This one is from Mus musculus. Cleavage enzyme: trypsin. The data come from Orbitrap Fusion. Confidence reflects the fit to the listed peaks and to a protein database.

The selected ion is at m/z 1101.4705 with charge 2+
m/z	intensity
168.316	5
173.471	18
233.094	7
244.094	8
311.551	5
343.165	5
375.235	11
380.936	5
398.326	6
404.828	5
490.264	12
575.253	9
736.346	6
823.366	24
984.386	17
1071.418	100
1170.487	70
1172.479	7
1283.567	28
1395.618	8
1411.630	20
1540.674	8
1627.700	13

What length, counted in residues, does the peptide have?
The peptide is 19 residues long.

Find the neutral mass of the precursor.
2200.926 Da, i.e. (m/z − 1.00728) × 2.

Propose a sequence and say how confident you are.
{"MTVNESEQLVSC(cm)SMDDTVR": "firm, 99%"}

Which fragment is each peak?
233.094 = b2, 244.094 = int NE, 343.165 = int VNE, 375.235 = y3, 490.264 = y4, 575.253 = b5, 823.366 = y7, 984.386 = y8, 1071.418 = y9, 1170.487 = y10, 1283.567 = y11, 1411.630 = y12, 1540.674 = y13, 1627.700 = y14

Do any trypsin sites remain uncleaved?
Count: 0.

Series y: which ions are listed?
y3, y4, y7, y8, y9, y10, y11, y12, y13 and y14.

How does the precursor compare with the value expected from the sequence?
Calc. m/z 1101.4716, error -1.0 ppm.